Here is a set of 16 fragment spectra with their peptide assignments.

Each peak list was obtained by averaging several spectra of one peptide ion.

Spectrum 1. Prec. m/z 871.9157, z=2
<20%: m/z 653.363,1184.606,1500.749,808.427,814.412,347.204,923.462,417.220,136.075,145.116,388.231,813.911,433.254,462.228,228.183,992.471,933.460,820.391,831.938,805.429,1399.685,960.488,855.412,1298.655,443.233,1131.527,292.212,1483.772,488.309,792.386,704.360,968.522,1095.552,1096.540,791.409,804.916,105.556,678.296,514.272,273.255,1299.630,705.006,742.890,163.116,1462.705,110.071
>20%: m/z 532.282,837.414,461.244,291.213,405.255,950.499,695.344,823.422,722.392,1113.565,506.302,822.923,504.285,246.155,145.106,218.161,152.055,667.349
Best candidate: (itraq4)-TTNAYLDS(ph)FTNK(itraq4) 99%
Modifications: an iTRAQ 4-plex tag on the N-terminus, phosphorylation on S8 and an iTRAQ 4-plex tag on K12
Assigned peaks: imm. Y 136.075; intact tag 145.106; a(1) 218.161; b(1) 246.155; y(1) 291.213; y(1) isotope 292.212; b(2) 347.204; y(2)-NH3 388.231; y(2) 405.255; a(3) 433.254; b(3)-H2O 443.233; b(3) 461.244; internal-NAYL 462.228; a(4) 504.285; y(3) 506.302; b(4)-H2O 514.272; b(4) 532.282; y(4) 653.363; a(5) 667.349; b(5) 695.344; y(5)-H3PO4 722.392; b(6) 808.427; precursor-H3PO4++ 822.923; precursor-H3PO4++ isotope 823.422; y(6)-H3PO4 837.414; b(7) 923.462; y(7)-H3PO4 950.499; b(8)-H3PO4 992.471; y(8)-H3PO4 1113.565; y(9)-H3PO4 1184.606; y(11)-H3PO4 1399.685

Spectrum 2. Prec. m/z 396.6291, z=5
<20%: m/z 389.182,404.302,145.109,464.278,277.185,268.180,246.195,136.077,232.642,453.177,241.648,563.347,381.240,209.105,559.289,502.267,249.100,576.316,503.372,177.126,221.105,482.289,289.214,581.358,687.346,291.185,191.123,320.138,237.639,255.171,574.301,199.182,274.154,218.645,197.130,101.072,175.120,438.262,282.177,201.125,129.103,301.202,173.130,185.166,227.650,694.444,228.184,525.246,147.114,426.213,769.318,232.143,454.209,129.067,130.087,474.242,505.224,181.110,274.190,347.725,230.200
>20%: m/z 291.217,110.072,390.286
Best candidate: (itraq4)-VHTVLISTQHAEDIK(itraq4) 90%
Modifications: an iTRAQ 4-plex tag on the N-terminus and an iTRAQ 4-plex tag on K15
Assigned peaks: imm. Q 101.072; imm. H 110.072; intact tag 145.109; internal-TV-CO 173.130; internal-HA-CO 181.110; b(2)++ 191.123; internal-TV 201.125; internal-HA 209.105; b(3)-H2O++ 232.642; b(3)++ 241.648; y(1)-NH3 274.190; b(4)-H2O++ 282.177; b(4)++ 291.185; y(1) 291.217; b(5)++ 347.725; b(2) 381.240; y(2) 404.302; internal-HAED 453.177; internal-STQH 454.209; b(3)-H2O 464.278; b(3) 482.289; b(4)-H2O 563.347; b(4) 581.358; b(5) 694.444

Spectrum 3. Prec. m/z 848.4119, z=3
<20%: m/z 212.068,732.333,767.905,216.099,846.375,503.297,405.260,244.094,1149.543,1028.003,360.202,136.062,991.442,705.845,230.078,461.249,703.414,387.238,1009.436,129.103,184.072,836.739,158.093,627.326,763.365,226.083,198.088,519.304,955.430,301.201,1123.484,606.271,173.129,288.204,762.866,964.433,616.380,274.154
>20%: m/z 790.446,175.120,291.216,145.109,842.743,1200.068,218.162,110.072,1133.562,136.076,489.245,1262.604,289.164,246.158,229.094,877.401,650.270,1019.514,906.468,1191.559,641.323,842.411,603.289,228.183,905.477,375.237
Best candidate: (itraq4)-TNENENYK(itraq4)ENNDSSIQSIR 99%
Modifications: an iTRAQ 4-plex tag on the N-terminus and an iTRAQ 4-plex tag on K8
Assigned peaks: imm. Y 136.076; intact tag 145.109; y(1)-NH3 158.093; y(1) 175.120; internal-QS-H2O 198.088; internal-QS 216.099; a(1) 218.162; internal-NE-H2O 226.083; internal-NN 229.094; internal-ND 230.078; internal-NE 244.094; b(1) 246.158; y(2) 288.204; b(2) 360.202; y(3) 375.237; a(3) 461.249; b(3) 489.245; y(4) 503.297; b(4) 603.289; y(5) 616.380; b(8)++ 641.323; y(6) 703.414; b(9)++ 705.845; b(5) 732.333; b(10)++ 762.866; b(10)++ isotope 763.365; y(12)++ 767.905; y(7) 790.446; precursor-H2O+++ 842.411; precursor-NH3+++ 842.743; b(6) 846.375; b(12)++ 877.401; y(8) 905.477; b(14)-H2O++ 955.430; b(14)++ 964.433; b(7) 1009.436; y(9) 1019.514; y(16)++ 1028.003; y(10) 1133.562; y(18)++ 1149.543; y(11) 1262.604

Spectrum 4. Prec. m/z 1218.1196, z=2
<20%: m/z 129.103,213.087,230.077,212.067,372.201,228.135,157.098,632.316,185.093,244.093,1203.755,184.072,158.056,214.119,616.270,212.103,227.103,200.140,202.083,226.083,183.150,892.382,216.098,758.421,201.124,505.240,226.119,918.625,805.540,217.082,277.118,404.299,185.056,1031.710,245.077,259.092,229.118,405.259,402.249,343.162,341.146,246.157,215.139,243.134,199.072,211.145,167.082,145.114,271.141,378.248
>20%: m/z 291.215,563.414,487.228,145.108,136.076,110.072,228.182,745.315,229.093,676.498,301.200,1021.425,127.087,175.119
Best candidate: (itraq4)-TGS(ph)DEEFEIGDILEIK(itraq4)K(itraq4) 98%
Modifications: an iTRAQ 4-plex tag on the N-terminus, phosphorylation on S3, an iTRAQ 4-plex tag on K16 and an iTRAQ 4-plex tag on K17
Assigned peaks: intact tag 145.108; b(1) 246.157; y(1) 291.215; b(3)-H3PO4 372.201; b(4)-H3PO4 487.228; y(2) 563.414; b(5)-H3PO4 616.270; y(3) 676.498; b(6)-H3PO4 745.315; y(4) 805.540; b(7)-H3PO4 892.382; y(5) 918.625; b(8)-H3PO4 1021.425; y(6) 1031.710; y(8) 1203.755

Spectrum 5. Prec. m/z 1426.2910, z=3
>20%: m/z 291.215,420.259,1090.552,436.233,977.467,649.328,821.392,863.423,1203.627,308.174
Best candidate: (itraq4)-YQPSNSPENNFNDMNNMDTDINENMIINDVNDEK(itraq4) 90%
Modifications: an iTRAQ 4-plex tag on the N-terminus and an iTRAQ 4-plex tag on K34
Assigned peaks: y(1) 291.215; b(1) 308.174; y(2) 420.259; b(2) 436.233; y(4) 649.328; b(6) 821.392; y(6) 863.423; y(7) 977.467; y(8) 1090.552; y(9) 1203.627

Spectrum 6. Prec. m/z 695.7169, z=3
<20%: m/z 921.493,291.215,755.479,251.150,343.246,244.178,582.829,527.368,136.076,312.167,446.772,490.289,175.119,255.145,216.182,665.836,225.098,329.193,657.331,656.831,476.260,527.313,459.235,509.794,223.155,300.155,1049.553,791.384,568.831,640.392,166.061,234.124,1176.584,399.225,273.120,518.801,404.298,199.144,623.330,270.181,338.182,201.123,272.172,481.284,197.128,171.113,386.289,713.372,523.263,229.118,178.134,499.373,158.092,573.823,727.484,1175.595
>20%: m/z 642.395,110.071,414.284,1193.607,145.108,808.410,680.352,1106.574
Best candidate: (itraq4)-VVAIDLHSGQIQGFFGPR 99%
Modifications: an iTRAQ 4-plex tag on the N-terminus
Assigned peaks: imm. H 110.071; intact tag 145.108; y(1)-NH3 158.092; internal-VA 171.113; y(1) 175.119; internal-ID-CO 201.123; a(1) 216.182; internal-LH-CO 223.155; internal-HS 225.098; internal-ID 229.118; b(1) 244.178; internal-LH 251.150; y(2)-NH3 255.145; y(2) 272.172; internal-SGQ 273.120; internal-AID 300.155; y(5)++ 312.167; y(3) 329.193; internal-LHS 338.182; b(2) 343.246; a(3) 386.289; internal-VAID 399.225; b(3) 414.284; b(7)++ 446.772; y(4)-NH3 459.235; y(4) 476.260; b(8)-H2O++ 481.284; b(8)++ 490.289; a(4) 499.373; b(9)-H2O++ 509.794; b(9)++ 518.801; b(4) 527.368; b(10)-H2O++ 573.823; b(10)++ 582.829; y(5) 623.330; b(5) 642.395; y(12)-H2O++ 656.831; y(12)-H2O++ isotope 657.331; y(12)++ 665.836; y(6) 680.352; y(13)-H2O++ 713.372; a(6) 727.484; b(6) 755.479; y(7)-NH3 791.384; y(7) 808.410; y(8) 921.493; y(9) 1049.553; y(10) 1106.574; y(11)-H2O 1175.595; y(11)-NH3 1176.584; y(11) 1193.607

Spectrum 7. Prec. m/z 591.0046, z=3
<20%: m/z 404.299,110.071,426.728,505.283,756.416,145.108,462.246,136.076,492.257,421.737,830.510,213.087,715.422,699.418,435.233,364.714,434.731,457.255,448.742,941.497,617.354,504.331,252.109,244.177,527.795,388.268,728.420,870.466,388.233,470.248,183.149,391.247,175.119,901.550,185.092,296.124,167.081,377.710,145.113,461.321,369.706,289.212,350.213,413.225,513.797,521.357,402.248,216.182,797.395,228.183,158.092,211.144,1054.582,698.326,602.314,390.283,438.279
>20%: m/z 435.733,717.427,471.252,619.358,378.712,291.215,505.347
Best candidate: (itraq4)-VFLDHNALPDTLK(itraq4) 99%
Modifications: an iTRAQ 4-plex tag on the N-terminus and an iTRAQ 4-plex tag on K13
Assigned peaks: imm. H 110.071; intact tag 145.108; internal-LP-CO 183.149; internal-PD-CO 185.092; internal-LP 211.144; internal-PD 213.087; a(1) 216.182; b(1) 244.177; internal-HN 252.109; y(1) 291.215; y(5)-H2O++ 350.213; b(5)-H2O++ 369.706; b(5)++ 378.712; b(2) 391.247; y(2) 404.299; b(6)-H2O++ 426.728; b(6)++ 435.733; b(7)-H2O++ 462.246; b(7)++ 471.252; b(3) 504.331; y(3) 505.347; b(8)++ 527.795; b(4) 619.358; y(5)-H2O 699.418; y(5) 717.427; a(5) 728.420; b(5) 756.416; y(6) 830.510; b(6) 870.466; y(7) 901.550; b(7) 941.497; b(8) 1054.582

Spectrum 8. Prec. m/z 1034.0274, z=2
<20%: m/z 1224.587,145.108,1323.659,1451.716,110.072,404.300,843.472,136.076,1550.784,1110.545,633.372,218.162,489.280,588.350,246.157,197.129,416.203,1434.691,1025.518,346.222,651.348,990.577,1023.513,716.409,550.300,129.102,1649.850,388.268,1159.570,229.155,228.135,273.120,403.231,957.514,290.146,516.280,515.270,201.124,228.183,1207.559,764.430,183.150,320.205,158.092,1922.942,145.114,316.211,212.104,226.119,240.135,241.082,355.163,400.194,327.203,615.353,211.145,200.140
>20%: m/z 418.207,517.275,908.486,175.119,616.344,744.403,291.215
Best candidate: (itraq4)-TGDVVQVNSDGSLTFLDR 99%
Modifications: an iTRAQ 4-plex tag on the N-terminus
Assigned peaks: intact tag 145.108; y(1)-NH3 158.092; y(1) 175.119; internal-VQ-CO 200.140; internal-SL 201.124; a(1) 218.162; internal-VQ 228.135; b(1) 246.157; y(2)-NH3 273.120; y(2) 290.146; internal-VVQ 327.203; b(3)-H2O 400.194; y(3) 403.231; b(3) 418.207; a(4) 489.280; b(4) 517.275; y(4) 550.300; a(5) 588.350; b(5) 616.344; y(5) 651.348; a(6) 716.409; b(6) 744.403; y(6) 764.430; b(7) 843.472; y(8) 908.486; b(8) 957.514; y(9) 1023.513; precursor-NH3++ 1025.518; y(10) 1110.545; b(10) 1159.570; y(11)-NH3 1207.559; y(11) 1224.587; y(12) 1323.659; y(13)-NH3 1434.691; y(13) 1451.716; y(14) 1550.784; y(15) 1649.850

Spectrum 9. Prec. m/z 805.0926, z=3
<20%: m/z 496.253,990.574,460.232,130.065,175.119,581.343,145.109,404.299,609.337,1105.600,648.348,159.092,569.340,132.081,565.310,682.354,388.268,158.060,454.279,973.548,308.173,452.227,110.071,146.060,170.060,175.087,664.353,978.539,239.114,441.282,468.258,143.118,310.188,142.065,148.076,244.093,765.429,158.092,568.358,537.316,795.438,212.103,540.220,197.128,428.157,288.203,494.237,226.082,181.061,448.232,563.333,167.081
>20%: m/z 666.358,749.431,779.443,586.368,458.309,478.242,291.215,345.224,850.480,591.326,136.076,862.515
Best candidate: (itraq4)-YSTIGLAQQW(ox)DQLYQLGLR 99%
Modifications: an iTRAQ 4-plex tag on the N-terminus and oxidation on W10
Assigned peaks: imm. Y 136.076; intact tag 145.109; y(1)-NH3 158.092; imm. W 159.092; y(1) 175.119; internal-DQ 244.093; y(2) 288.203; b(1) 308.173; y(3) 345.224; y(4)-NH3 441.282; y(4) 458.309; a(3) 468.258; b(3)-H2O 478.242; b(3) 496.253; y(5)-NH3 569.340; a(4) 581.343; y(5) 586.368; b(4)-H2O 591.326; b(4) 609.337; b(5)-H2O 648.348; b(5) 666.358; y(6) 749.431; b(6) 779.443; b(7) 850.480; y(7) 862.515; y(8)-NH3 973.548; b(8) 978.539; y(8) 990.574; y(9) 1105.600

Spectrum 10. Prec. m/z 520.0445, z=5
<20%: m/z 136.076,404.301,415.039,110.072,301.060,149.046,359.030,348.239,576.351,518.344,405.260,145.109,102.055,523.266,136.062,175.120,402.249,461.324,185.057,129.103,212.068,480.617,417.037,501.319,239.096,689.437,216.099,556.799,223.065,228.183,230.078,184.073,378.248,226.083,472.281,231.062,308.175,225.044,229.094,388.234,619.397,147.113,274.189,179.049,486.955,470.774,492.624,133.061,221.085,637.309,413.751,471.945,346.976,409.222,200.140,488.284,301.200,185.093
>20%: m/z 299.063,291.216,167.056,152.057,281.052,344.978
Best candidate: (itraq4)-YTNNQNMEHNENNETTNIK(itraq4) 90%
Modifications: an iTRAQ 4-plex tag on the N-terminus and an iTRAQ 4-plex tag on K19
Assigned peaks: imm. E 102.055; imm. H 110.072; imm. Y 136.076; intact tag 145.109; y(1)-NH3 274.189; y(1) 291.216; b(1) 308.175; y(2) 404.301; b(2) 409.222; y(3)-NH3 501.319; y(3) 518.344; b(3) 523.266; y(4) 619.397; b(4) 637.309

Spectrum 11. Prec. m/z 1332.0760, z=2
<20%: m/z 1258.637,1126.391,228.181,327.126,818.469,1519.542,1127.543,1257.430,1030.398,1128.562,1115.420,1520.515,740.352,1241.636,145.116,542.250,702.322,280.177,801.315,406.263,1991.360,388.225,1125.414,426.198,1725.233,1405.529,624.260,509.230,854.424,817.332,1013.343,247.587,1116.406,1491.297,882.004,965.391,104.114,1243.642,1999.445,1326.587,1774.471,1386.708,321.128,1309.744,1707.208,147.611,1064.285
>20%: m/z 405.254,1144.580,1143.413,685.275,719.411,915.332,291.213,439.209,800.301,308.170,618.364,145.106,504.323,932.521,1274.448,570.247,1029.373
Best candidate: (itraq4)-YMMDDDNNMMNPDNVTNVNK(itraq4) 99%
Modifications: an iTRAQ 4-plex tag on the N-terminus and an iTRAQ 4-plex tag on K20
Assigned peaks: intact tag 145.106; a(1) 280.177; y(1) 291.213; b(1) 308.170; internal-NPD 327.126; y(2)-NH3 388.225; y(2) 405.254; y(2) isotope 406.263; internal-PDNV 426.198; b(2) 439.209; y(3) 504.323; a(3) 542.250; b(3) 570.247; y(4) 618.364; b(4) 685.275; y(5) 719.411; b(5) 800.301; b(5) isotope 801.315; b(6) 915.332; y(7) 932.521; b(7) 1029.373; a(8) 1115.420; a(8) isotope 1116.406; b(8)-NH3 1126.391; b(8) 1143.413; b(9)-NH3 1257.430; y(10) 1258.637; b(9) 1274.448; b(11) 1519.542

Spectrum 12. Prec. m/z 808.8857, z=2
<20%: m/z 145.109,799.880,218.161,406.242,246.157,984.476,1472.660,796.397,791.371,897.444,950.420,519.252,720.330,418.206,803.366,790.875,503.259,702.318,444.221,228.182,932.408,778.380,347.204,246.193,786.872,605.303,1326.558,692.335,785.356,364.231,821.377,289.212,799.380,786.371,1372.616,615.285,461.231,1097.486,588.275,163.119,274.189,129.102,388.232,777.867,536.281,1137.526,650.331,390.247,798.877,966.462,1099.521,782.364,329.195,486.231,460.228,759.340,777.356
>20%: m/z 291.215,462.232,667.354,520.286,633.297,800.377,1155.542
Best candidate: (itraq4)-TTDGNSTEFNDK(itraq4) 99%
Modifications: an iTRAQ 4-plex tag on the N-terminus and an iTRAQ 4-plex tag on K12
Protein match: Uncharacterized protein MAL13P1.336 (MAL13P1.336, Q8ID39)
Assigned peaks: intact tag 145.109; a(1) 218.161; b(1) 246.157; y(1)-NH3 274.189; y(1) 291.215; b(2)-H2O 329.195; b(2) 347.204; y(2)-H2O 388.232; y(2) 406.242; b(3)-H2O 444.221; b(3) 462.232; y(3)-NH3 503.259; b(4) 519.252; y(3) 520.286; a(5) 605.303; b(5)-H2O 615.285; b(5) 633.297; y(4)-NH3 650.331; y(4) 667.354; a(6) 692.335; b(6)-H2O 702.318; b(6) 720.330; y(5)-H2O 778.380; y(5) 796.397; precursor-H2O++ 799.880; precursor-NH3++ 800.377; b(7)-H2O 803.366; b(7) 821.377; y(6) 897.444; b(8)-H2O 932.408; b(8) 950.420; y(7)-H2O 966.462; y(7) 984.476; b(9) 1097.486; y(9)-H2O 1137.526; y(9) 1155.542; b(11) 1326.558

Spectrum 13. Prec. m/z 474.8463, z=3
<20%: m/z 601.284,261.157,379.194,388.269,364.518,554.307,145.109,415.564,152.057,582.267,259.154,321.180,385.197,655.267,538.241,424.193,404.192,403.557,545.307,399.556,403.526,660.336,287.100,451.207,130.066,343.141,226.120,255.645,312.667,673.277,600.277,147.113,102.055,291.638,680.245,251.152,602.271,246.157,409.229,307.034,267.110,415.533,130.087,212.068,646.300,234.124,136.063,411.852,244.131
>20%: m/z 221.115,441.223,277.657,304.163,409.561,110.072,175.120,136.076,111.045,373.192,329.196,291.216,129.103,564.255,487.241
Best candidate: (itraq4)-TT(ph)C(cam)S(ph)DIHER 85%; or (itraq4)-T(ph)TC(cam)S(ph)DIHER 15%
The fragments leave the site open.
Modifications: an iTRAQ 4-plex tag on the N-terminus, phosphorylation on T2, carbamidomethylation on C3 and phosphorylation on S4
Assigned peaks, assuming the first: imm. E 102.055; imm. H 110.072; intact tag 145.109; y(1) 175.120; y(3)++ 221.115; b(1) 246.157; internal-IH 251.152; internal-HE 267.110; y(4)++ 277.657; y(2) 304.163; b(2)-H3PO4 329.196; y(3)-NH3 424.193; y(3) 441.223; y(4) 554.307

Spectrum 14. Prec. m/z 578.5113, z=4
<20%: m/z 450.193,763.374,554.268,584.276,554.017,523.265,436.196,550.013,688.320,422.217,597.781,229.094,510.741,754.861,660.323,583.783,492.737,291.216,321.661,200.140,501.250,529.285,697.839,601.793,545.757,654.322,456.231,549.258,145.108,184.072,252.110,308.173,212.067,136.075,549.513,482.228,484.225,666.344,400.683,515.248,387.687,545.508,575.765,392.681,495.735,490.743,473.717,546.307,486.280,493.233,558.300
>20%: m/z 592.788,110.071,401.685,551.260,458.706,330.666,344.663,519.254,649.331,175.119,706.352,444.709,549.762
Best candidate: (itraq4)-YNEHNNIFGS(ph)NNHTNRR 99%
Modifications: an iTRAQ 4-plex tag on the N-terminus and phosphorylation on S10
Assigned peaks: imm. H 110.071; imm. Y 136.075; intact tag 145.108; y(1) 175.119; internal-NN 229.094; internal-HN 252.110; b(1) 308.173; b(4)++ 344.663; b(5)-H2O++ 392.681; b(5)++ 401.685; b(2) 422.217; b(6)-NH3++ 450.193; y(7)++ 456.231; b(6)++ 458.706; y(8)-H3PO4++ 490.743; b(7)++ 515.248; y(9)-H3PO4++ 519.254; a(3) 523.265; y(4)-NH3 529.285; y(4) 546.307; b(3) 551.260; precursor-H3PO4++++ 554.017; precursor-H3PO4++++ isotope 554.268; y(10)-H3PO4++ 592.788; y(11)-H3PO4++ 649.331; a(4) 660.323; y(5)-NH3 666.344; b(4) 688.320; y(12)-H3PO4++ 706.352; y(13)-H3PO4++ 763.374

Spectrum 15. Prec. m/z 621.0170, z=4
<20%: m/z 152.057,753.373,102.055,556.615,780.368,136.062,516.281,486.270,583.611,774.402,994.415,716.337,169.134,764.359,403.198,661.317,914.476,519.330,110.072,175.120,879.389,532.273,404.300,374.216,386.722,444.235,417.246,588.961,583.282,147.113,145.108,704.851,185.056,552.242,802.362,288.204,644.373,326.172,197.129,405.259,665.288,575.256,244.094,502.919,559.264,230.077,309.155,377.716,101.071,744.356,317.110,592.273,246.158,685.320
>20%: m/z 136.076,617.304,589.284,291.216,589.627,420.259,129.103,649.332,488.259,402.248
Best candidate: (itraq4)-TQNEYPVEEHT(ph)S(ph)NEVEK(itraq4) 99%
Modifications: an iTRAQ 4-plex tag on the N-terminus, phosphorylation on T11, phosphorylation on S12 and an iTRAQ 4-plex tag on K17
Assigned peaks: imm. Q 101.071; imm. E 102.055; imm. H 110.072; imm. Y 136.076; intact tag 145.108; b(1) 246.158; y(1) 291.216; internal-PVE 326.172; b(2) 374.216; y(2)-H2O 402.248; y(2) 420.259; b(3) 488.259; y(3) 519.330; y(8)-H3PO4++ 575.256; internal-PVEEH 592.273; b(4) 617.304; b(5) 780.368; y(12)-H3PO4++ 802.362

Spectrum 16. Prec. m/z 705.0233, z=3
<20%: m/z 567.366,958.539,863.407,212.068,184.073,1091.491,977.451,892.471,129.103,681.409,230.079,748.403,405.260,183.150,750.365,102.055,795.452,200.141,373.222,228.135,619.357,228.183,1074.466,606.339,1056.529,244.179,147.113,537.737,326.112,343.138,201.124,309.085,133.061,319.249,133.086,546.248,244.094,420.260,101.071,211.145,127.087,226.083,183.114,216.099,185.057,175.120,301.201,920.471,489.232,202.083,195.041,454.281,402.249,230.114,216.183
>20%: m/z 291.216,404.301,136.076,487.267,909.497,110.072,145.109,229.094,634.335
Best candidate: (itraq4)-VENFDNNNINNNYLK(itraq4) 99%
Modifications: an iTRAQ 4-plex tag on the N-terminus and an iTRAQ 4-plex tag on K15
Assigned peaks: imm. E 102.055; imm. Y 136.076; intact tag 145.109; internal-NI-CO 200.141; internal-DN-CO 202.083; internal-EN-CO 216.099; a(1) 216.183; internal-EN-H2O 226.083; internal-NI 228.135; internal-NN 229.094; internal-DN 230.079; internal-EN 244.094; b(1) 244.179; y(1) 291.216; internal-NNN 343.138; b(2) 373.222; y(2) 404.301; b(3) 487.267; y(3) 567.366; a(4) 606.339; b(4) 634.335; y(4) 681.409; y(5) 795.452; b(6) 863.407; y(6)-NH3 892.471; y(6) 909.497; b(7) 977.451; b(8)-NH3 1074.466; b(8) 1091.491

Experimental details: Taxonomy: Plasmodium falciparum. Peptide fragmentation: HCD.